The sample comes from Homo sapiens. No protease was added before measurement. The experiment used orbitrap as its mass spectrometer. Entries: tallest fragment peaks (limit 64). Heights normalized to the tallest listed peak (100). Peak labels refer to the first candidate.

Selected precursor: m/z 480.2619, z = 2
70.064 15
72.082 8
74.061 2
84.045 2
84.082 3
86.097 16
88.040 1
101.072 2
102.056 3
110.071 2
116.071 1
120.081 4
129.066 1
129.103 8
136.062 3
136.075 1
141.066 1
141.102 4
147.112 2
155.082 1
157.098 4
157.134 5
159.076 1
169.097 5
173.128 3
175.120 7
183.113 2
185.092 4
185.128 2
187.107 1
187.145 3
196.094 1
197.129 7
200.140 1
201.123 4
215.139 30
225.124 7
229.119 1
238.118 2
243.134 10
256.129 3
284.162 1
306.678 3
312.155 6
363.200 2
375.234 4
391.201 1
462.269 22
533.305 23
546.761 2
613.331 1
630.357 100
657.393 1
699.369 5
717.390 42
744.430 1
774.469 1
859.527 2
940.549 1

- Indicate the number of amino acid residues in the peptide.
  Residues: 9.

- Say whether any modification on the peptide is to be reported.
  Nope.

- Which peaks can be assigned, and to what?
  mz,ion
175.120,y(1)
375.234,y(3)
462.269,y(4)
533.305,y(5)
630.357,y(6)
717.390,y(7)
243.134,b(2)
613.331,y(6)-NH3
306.678,y(6)-H2O²⁺
225.124,b(2)-H2O
312.155,b(3)-H2O
102.056,a(1)
215.139,a(2)
141.066,internal AS-H2O
141.102,internal PA-CO
157.098,internal SP-CO
159.076,internal AS
169.097,internal PA
173.128,internal LS-CO
183.113,internal LS-H2O
185.092,internal SP
201.123,internal LS
238.118,internal SPA-H2O
256.129,internal SPA
70.064,Imm-P
84.045,Imm-E-H2O
86.097,Imm-L/I

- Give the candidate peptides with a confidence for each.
  1. ELSPASSLR	high, 99%

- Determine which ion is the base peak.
  The peak at m/z 630.357 comes from y(6), that is, the last 6 residues (PASSLR), charge 1+.

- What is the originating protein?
  Pecanex-like protein 3 (PCNX3, Q9H6A9), residues 429 to 437.

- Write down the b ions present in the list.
  b2.

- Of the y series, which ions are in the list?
  y1, y3, y4, y5, y6 and y7.